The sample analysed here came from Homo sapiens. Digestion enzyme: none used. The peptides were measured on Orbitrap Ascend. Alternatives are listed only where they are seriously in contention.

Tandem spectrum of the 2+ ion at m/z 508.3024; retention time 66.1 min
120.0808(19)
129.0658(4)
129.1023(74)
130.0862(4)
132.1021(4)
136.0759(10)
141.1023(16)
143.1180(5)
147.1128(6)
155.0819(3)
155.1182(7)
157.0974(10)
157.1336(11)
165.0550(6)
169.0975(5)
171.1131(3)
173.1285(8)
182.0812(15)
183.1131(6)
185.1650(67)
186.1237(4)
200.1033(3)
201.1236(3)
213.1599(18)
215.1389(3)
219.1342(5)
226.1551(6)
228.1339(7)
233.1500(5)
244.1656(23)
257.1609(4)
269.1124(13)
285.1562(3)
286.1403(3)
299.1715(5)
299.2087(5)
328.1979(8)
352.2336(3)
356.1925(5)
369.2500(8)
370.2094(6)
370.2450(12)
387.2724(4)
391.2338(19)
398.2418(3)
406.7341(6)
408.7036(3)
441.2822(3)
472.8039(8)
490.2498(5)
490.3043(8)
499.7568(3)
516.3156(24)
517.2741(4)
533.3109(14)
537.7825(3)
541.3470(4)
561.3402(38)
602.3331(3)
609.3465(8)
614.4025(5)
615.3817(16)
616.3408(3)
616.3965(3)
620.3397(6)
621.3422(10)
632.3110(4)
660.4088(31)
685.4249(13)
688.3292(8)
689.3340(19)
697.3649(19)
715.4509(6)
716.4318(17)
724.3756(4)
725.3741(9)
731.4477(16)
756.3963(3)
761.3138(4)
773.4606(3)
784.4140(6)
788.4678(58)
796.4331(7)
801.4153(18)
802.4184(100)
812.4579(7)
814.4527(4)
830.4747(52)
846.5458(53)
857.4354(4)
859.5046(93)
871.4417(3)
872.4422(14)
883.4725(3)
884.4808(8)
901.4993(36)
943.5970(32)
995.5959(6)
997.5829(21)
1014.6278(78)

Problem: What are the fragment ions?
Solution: 859.5046 y9, 129.1023 a2, 788.4678 y8, 561.3402 y5, 660.4088 y6, 244.1656 y2, 120.0808 F immonium, 391.2338 y3, 731.4477 y7, 157.0974 b2, 328.1979 a5, 490.3043 y4, 228.1339 b3, 226.1551 y2-H2O, 147.1128 y1, 356.1925 b5, 299.1715 internal VAGA, 130.0862 y1-NH3, 257.1609 a4, 200.1033 internal AGA, 285.1562 b4

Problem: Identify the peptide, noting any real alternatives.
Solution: GVAGAVAVFPK (prob. 99%)

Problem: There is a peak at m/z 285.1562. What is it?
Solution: m/z 285.1562 is b4: the first 4 residues (GVAG), charge 1+.

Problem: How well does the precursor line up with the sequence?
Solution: Since the calculated m/z is 508.3004, the error works out to +4.0 ppm.

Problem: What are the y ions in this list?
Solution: y1, y2, y3, y4, y5, y6, y7, y8 and y9.

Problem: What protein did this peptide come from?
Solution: Regulation of nuclear pre-mRNA domain-containing protein 2 (RPRD2, Q5VT52), residues 1316 to 1326.